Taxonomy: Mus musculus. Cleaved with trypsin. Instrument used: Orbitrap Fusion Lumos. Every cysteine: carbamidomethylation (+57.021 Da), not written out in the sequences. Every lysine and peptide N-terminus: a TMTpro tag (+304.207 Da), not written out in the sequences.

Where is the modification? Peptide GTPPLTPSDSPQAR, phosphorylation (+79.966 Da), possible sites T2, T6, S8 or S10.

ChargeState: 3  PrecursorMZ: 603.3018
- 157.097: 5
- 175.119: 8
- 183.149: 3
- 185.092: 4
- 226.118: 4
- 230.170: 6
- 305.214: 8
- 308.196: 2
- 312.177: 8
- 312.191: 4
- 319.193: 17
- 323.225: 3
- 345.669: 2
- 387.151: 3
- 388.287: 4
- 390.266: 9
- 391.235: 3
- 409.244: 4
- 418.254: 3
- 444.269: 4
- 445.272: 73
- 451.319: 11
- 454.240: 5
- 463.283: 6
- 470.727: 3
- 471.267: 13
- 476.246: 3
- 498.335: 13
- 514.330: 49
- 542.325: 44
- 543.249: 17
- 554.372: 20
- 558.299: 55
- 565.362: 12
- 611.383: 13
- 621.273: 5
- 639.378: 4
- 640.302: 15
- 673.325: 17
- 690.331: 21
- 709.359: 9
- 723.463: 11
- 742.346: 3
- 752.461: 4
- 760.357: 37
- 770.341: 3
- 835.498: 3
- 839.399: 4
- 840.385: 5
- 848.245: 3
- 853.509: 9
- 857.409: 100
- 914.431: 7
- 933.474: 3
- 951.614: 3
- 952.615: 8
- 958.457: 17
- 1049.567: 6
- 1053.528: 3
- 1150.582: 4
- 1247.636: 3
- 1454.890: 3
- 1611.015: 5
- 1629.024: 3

The modification is on T2: GT(ph)PPLTPSDSPQAR. Evidence: b2 at 543.249, b3 at 640.302 and y9 at 958.457. Fits T2. Does not fit T6. T2 accounts for y7 at 760.357, y8 at 857.409 and y9 at 958.457, which S8 cannot do. Supporting ion data: y5 at 558.299, y7 at 760.357 and y8 at 857.409. Fit: T2, not S10.

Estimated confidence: high
Marked peaks: int PS-CO 157.10; y1 175.12; int PS 185.09; int PQ 226.12; intact tag 305.21; int PPL 308.20; int PLT 312.19; int PSDS 387.15; int PPLT 409.24; b2-H3PO4 445.27; y4-NH3 454.24; y9-H2O²⁺ 470.73; y4 471.27; b3-H3PO4 542.33; b2 543.25; y5 558.30; b4-H3PO4 639.38; b3 640.30; y6 673.33; y7-H2O 742.35; b5-H3PO4 752.46; y7 760.36; y8-H2O 839.40; y8-NH3 840.39; b6-H3PO4 853.51; y8 857.41; b6-H2O 933.47; y9 958.46; y10-H2O 1053.53; y11-H2O 1150.58; y12-H2O 1247.64